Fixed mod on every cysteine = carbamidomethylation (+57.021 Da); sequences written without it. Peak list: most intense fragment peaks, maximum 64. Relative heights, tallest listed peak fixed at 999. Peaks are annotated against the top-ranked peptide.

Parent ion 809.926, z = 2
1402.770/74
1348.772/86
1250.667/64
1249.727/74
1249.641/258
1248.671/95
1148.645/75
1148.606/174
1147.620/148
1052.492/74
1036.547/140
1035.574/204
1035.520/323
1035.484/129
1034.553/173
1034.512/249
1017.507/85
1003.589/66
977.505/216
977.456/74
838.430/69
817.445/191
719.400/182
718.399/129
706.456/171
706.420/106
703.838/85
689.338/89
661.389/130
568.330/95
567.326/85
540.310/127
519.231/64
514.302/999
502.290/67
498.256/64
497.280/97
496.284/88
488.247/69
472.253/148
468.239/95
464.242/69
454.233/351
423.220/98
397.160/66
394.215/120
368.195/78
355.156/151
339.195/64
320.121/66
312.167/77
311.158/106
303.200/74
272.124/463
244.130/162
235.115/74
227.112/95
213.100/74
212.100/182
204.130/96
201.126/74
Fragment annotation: [(204.130, "y2"), (244.130, "a3"), (272.124, "b3"), (303.200, "y3"), (368.195, "int(PNVG)"), (454.233, "b5-H2O"), (497.280, "y5-NH3"), (514.302, "y5"), (718.399, "y7"), (817.445, "y8"), (977.505, "y9"), (1034.512, "y10"), (1035.520, "y10 M+1")]
Rank 1: DGVVTIGCVGFPNVGK
Estimated probability: 0.99
Elemental formula: C71H115N19O22S
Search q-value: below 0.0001
Order not shown by the fragments: D1-V3, V4-I6, G10-F11, P12-N13, G15-K16

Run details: Species sampled: Homo sapiens. Recorded for this sample: strain: 414C2 induced pluripotent stem cell line; material: cells. The peptides result from digestion with trypsin. Spectra from TripleTOF 5600.